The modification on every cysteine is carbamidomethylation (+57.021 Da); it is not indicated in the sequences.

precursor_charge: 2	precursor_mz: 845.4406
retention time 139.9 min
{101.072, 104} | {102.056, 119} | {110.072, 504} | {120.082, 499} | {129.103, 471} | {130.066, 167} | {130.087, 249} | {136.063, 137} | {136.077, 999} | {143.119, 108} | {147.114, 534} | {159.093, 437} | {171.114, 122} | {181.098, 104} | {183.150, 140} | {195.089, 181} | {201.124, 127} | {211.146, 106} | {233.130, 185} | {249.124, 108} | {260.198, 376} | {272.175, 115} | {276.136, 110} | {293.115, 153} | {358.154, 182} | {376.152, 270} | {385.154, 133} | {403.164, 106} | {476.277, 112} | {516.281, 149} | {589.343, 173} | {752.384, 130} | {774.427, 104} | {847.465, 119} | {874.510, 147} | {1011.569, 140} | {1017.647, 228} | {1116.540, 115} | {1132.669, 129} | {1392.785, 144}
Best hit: WSEYLHWLVTDLK
Assignment confidence: high
Calculated monoisotopic mass: 1688.8562 Da
Intensity explained: 54%
Bonds covered: 6 of 12
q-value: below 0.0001
Protein: Tfs1p (TFS1, Q5A1M1)
Protein's organism: Candida albicans
Precursor neutral mass: 1688.867 Da
Peak identities: 102.056 [imm. E], 110.072 [imm. H], 129.103 [y1-18], 130.087 [y1-17], 136.077 [imm. Y], 147.114 [y1], 159.093 [imm. W], 201.124 [int. VT], 260.198 [y2], 293.115 [int. EY], 385.154 [b3-18], 403.164 [b3], 476.277 [y4], 874.510 [y7], 1011.569 [y8]

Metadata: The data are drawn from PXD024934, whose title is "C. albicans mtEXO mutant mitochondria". Species: Candida albicans. Sample conditions: material: isolated mitochondria; extract: FASP trypsin digest. The protein sample was treated with trypsin for digestion. Spectra from LTQ Orbitrap Elite, fragmentation method HCD.